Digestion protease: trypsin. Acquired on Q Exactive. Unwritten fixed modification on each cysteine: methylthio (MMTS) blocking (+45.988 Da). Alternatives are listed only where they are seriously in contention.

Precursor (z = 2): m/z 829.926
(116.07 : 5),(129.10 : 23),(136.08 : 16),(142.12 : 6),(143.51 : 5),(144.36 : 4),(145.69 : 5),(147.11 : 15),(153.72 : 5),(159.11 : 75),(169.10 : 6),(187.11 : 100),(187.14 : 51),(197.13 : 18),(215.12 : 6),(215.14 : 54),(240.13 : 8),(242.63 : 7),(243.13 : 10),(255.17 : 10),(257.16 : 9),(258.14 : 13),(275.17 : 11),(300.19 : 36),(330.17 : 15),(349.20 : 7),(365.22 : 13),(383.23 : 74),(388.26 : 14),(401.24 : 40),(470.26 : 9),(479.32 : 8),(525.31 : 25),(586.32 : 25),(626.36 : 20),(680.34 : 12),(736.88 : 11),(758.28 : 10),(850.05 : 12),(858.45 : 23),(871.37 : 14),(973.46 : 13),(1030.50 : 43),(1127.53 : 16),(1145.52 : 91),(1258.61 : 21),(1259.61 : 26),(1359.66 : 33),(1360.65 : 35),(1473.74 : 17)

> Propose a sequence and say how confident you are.
SVITIDGDTMTHIQK (very strong)

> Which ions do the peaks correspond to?
129.10: y(1)-18; 147.11: y(1); 159.11: a(2); 169.10: b(2)-18; 187.11: b(2); 187.14: int IT-28; 197.13: int IT-18; 215.14: int IT; 257.16: y(2)-18; 258.14: y(2)-17; 275.17: y(2); 300.19: b(3); 330.17: int TID; 383.23: b(4)-18; 388.26: y(3); 401.24: b(4); 525.31: y(4); 626.36: y(5); 680.34: y(12)(2+); 736.88: y(13)(2+); 858.45: y(7); 973.46: y(8); 1030.50: y(9); 1127.53: y(10)-18; 1145.52: y(10); 1258.61: y(11); 1259.61: y(11) M+1; 1359.66: y(12); 1360.65: y(12) M+1

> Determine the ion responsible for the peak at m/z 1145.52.
What appears at m/z 1145.52 is y(10), namely the last 10 residues (DGDTMTHIQK), charge 1+.

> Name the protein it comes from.
Fatty acid-binding protein, muscle (LOC103523162, Q0PXX4), residues 85 to 99.

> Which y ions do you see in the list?
y1, y2, y3, y4, y5, y7, y8, y9, y10, y11, y12 and y13.

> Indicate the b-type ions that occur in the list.
b2, b3 and b4.